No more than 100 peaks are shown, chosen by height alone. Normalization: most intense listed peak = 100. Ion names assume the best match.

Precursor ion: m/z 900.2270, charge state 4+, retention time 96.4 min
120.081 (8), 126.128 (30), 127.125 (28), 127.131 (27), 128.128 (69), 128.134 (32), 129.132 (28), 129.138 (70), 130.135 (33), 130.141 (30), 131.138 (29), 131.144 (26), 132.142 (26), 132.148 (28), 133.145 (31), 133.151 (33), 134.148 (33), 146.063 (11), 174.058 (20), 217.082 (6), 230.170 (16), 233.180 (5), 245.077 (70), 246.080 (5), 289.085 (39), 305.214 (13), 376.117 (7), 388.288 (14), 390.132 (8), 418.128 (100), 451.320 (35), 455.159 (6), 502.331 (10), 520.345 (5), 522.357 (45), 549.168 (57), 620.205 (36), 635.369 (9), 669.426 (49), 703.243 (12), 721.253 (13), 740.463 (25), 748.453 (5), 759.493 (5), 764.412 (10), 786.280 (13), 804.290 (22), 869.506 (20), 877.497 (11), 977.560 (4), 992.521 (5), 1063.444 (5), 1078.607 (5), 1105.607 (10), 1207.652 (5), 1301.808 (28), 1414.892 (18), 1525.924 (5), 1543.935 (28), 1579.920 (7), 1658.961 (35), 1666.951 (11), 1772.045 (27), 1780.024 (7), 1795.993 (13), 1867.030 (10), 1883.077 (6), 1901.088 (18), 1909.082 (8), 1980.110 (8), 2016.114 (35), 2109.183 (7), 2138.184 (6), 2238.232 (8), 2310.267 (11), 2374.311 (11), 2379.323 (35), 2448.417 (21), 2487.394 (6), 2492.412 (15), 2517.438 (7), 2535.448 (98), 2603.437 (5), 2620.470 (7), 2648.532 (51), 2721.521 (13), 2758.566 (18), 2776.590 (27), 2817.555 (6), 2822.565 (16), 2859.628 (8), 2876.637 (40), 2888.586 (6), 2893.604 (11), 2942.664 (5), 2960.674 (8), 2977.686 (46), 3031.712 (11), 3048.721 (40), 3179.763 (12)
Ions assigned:
120.081,imm(F)
126.128,reporter ion
127.125,reporter ion
127.131,reporter ion
128.128,reporter ion
128.134,reporter ion
129.132,reporter ion
129.138,reporter ion
130.135,reporter ion
130.141,reporter ion
131.138,reporter ion
131.144,reporter ion
132.142,reporter ion
132.148,reporter ion
133.145,reporter ion
133.151,reporter ion
134.148,reporter ion
146.063,a1
174.058,b1
217.082,DE-CO internal
245.077,DE internal
246.080,DE internal M+1
289.085,b2
305.214,cleaved tag
376.117,DEM internal
390.132,a3
418.128,b3
451.320,y1
502.331,SK[+304.2071]-H2O internal
520.345,SK[+304.2071] internal
522.357,y2
549.168,b4
620.205,b5
635.369,SK[+304.2071]D internal
669.426,y3
703.243,b6-H2O
721.253,b6
740.463,y4
748.453,ISK[+304.2071]D internal
764.412,SK[+304.2071]DE internal
804.290,b7-H2O
869.506,y5
1063.444,b9
1301.808,y6
1414.892,y7
1525.924,y8-H2O
1543.935,y8
1658.961,y9
1772.045,y10
1883.077,y11-H2O
1901.088,y11
2016.114,y12
2448.417,y13
2517.438,y14-H2O
2535.448,y14
2648.532,y15
2758.566,y16-H2O
2776.590,y16
2859.628,y17-H2O
2960.674,y18-H2O
3031.712,y19-H2O
Likeliest peptide: [+42.0106]-MDEMATTQISK[+304.2071]DELDELK[+304.2071]EAFAK[+304.2071] 99%
Molecular formula: C138[13C]21H260N30[15N]6O52S2
Calculated mass: 3596.8775 Da
Mass error: +0.4 ppm
Bond coverage: 22 of 22
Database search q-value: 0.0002
From protein: Plastin-3 (Pls3, Q63598)
Taxon: Rattus norvegicus
Residues the ladder does not order: none

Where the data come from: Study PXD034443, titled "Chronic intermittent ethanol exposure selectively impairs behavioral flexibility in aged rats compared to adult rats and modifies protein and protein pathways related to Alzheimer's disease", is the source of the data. The biological source of the sample is Rattus norvegicus. Recorded for this sample: material: hippocampus; time: young adult (8 weeks old at start); tmt mix: ethanol gavage and water gavage rats; fraction: 22. Digestion of the proteins employed trypsin. Acquisition instrument: Q Exactive HF.